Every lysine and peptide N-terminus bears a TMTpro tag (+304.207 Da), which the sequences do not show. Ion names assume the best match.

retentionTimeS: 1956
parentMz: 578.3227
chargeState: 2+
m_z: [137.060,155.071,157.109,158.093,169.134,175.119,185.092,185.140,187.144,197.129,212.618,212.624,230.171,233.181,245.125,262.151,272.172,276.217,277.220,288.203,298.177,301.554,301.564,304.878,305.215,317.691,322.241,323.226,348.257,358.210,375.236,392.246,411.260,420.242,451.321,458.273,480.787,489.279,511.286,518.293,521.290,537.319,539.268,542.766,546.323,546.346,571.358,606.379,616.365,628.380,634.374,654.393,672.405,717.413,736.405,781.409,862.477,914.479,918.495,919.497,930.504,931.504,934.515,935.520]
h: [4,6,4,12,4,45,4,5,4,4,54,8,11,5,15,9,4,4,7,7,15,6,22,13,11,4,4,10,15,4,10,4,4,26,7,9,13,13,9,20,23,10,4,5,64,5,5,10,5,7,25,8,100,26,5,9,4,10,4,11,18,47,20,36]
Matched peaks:
175.119,y1
262.151,y2
375.236,y3
736.405,y6
420.242,b1
521.290,b2
634.374,b3
781.409,b4
157.109,y1-H2O
158.093,y1-NH3
245.125,y2-NH3
358.210,y3-NH3
458.273,y4-CH4SO
571.358,y5-CH4SO
672.405,y6-CH4SO
616.365,b3-H2O
717.413,b4-CH4SO
392.246,a1
606.379,a3
546.323,precursor-CH4SO++
305.215,whole tag
Ranked matches: {"DTLM[+15.9949]ISR": "confident, 99%"}
Modified residues: oxidation on M4; Formula: C42[13C]7H87N11[15N]2O16S; Monoisotopic mass: 1154.6290 Da; Mass error: +1.6 ppm; Matched intensity: 47%; Bonds covered: 6 of 6; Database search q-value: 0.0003; Observed mass: 1154.631 Da; Order taken from the database: none

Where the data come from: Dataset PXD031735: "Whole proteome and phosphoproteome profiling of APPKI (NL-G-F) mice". The sample under study is from Mus musculus. Experimental condition: material: brain. The protease used was trypsin. The mass spectrometer used was Q Exactive HF, with HCD as the fragmentation method.